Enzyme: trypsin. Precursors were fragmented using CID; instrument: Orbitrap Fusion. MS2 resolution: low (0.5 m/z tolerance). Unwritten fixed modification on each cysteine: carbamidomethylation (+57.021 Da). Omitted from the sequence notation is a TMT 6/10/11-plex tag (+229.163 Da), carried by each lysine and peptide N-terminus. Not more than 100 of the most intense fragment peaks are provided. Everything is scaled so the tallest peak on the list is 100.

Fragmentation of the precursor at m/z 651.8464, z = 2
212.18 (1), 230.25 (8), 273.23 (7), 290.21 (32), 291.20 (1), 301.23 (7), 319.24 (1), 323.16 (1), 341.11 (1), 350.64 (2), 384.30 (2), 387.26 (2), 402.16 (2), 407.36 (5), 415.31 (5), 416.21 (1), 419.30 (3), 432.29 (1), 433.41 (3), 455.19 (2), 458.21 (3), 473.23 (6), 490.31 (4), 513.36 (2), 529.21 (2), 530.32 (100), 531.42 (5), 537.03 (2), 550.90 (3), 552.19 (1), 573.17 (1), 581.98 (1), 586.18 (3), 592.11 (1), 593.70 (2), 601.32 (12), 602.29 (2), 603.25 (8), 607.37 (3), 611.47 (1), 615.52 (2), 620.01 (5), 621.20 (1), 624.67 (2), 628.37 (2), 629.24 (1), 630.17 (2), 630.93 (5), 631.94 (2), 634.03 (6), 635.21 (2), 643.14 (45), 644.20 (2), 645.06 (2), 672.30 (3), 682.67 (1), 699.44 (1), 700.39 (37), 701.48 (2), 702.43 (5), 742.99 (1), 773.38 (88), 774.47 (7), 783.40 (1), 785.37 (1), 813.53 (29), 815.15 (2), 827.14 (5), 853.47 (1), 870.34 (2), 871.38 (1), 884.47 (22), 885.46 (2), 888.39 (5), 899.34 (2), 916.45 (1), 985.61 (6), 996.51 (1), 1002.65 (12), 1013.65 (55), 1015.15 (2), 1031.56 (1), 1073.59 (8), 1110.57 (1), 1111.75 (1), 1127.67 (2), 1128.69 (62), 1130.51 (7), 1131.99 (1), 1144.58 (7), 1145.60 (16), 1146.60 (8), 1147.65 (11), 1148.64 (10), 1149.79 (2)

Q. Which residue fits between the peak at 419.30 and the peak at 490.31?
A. The separation is 71.01, consistent with alanine (A) at residue mass 71.04.

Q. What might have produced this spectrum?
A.
1. ANDAVLAEDR | confident

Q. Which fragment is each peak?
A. 290.21 y2, 301.23 b1, 415.31 b2, 416.21 b2 iso1, 419.30 y3, 473.23 y4-17, 490.31 y4, 530.32 b3, 531.42 b3 iso1, 601.32 b4, 602.29 b4 iso1, 603.25 y5, 643.14 parent-18^2, 700.39 b5, 701.48 b5 iso1, 702.43 y6, 773.38 y7, 774.47 y7 iso1, 813.53 b6, 884.47 b7, 885.46 b7 iso1, 888.39 y8, 1002.65 y9, 1013.65 b8, 1128.69 b9

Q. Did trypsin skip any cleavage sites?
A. Zero missed sites.